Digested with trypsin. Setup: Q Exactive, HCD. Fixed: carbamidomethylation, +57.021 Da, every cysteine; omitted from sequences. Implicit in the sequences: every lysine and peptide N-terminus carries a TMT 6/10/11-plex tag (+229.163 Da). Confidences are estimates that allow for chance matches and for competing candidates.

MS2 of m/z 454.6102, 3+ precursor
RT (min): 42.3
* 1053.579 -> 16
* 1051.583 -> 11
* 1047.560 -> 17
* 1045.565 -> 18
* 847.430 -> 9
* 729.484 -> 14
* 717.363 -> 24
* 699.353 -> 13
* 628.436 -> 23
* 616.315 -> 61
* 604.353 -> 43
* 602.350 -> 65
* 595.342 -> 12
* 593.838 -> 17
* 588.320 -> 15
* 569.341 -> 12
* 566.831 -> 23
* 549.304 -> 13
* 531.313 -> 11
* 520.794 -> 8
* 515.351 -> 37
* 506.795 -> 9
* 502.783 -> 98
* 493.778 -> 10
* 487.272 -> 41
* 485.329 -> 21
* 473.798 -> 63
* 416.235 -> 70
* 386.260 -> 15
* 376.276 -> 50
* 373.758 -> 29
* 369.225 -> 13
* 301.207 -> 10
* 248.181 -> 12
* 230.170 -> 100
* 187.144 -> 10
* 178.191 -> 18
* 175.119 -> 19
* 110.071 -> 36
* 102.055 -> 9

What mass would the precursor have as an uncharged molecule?
The calculation (m/z − 1.00728) × 3 returns 1360.809 Da.

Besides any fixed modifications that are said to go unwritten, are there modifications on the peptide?
Negative.

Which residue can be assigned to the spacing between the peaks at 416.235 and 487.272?
The step is 71.037; alanine (A) has residue mass 71.037 and matches it.

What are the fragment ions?
Imm-E 102.055, intact tag 230.170, b1+ 301.207, y4++ 373.758, y1+ 376.276, b2+ 416.235, y6++ 473.798, b3+ 487.272, b7++ 493.778, y2-NH3+ 515.351, y7++ 531.313, a4+ 588.320, b4+ 616.315, y3-NH3+ 628.436, b5-H2O+ 699.353, b5+ 717.363, y4-NH3+ 729.484

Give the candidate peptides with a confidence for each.
* ADAETLRK [99%]